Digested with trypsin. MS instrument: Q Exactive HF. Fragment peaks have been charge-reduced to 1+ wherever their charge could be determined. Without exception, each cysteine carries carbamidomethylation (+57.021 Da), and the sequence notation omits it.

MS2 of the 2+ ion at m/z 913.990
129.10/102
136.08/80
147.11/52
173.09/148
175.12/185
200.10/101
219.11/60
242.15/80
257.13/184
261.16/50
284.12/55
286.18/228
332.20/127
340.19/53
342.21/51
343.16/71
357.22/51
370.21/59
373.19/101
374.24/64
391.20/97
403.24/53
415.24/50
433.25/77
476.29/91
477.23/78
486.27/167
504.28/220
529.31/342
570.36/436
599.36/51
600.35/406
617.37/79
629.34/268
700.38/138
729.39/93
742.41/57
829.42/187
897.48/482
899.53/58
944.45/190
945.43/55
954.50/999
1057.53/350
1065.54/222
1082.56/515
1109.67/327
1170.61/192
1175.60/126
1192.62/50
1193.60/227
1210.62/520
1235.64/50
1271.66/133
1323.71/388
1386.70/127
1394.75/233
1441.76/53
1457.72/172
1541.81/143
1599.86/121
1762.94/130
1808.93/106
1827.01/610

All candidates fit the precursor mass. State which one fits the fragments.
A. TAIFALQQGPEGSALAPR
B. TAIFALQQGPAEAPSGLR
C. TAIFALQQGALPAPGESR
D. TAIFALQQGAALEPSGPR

B fits best. The b and y ion matches total 13 for A, 16 for B, 14 for C and 13 for D.

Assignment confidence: 99%
Fragment matches:
m/z 175.12: y1
m/z 529.31: y5
m/z 600.35: y6
m/z 729.39: y7
m/z 897.48: y9
m/z 954.50: y10
m/z 1082.56: y11
m/z 1210.62: y12
m/z 1323.71: y13
m/z 1394.75: y14
m/z 1541.81: y15
m/z 173.09: b2
m/z 286.18: b3
m/z 433.25: b4
m/z 504.28: b5
m/z 617.37: b6
m/z 1065.54: y11-NH3
m/z 1192.62: y12-H2O
m/z 1193.60: y12-NH3
m/z 415.24: b4-H2O
m/z 486.27: b5-H2O
m/z 599.36: b6-H2O
m/z 476.29: a5
m/z 219.11: int(FA)
m/z 242.15: int(LQ)
m/z 257.13: int(QQ)
m/z 261.16: int(IF)
m/z 332.20: int(AIF)
m/z 370.21: int(LQQ)
m/z 403.24: int(AIFA)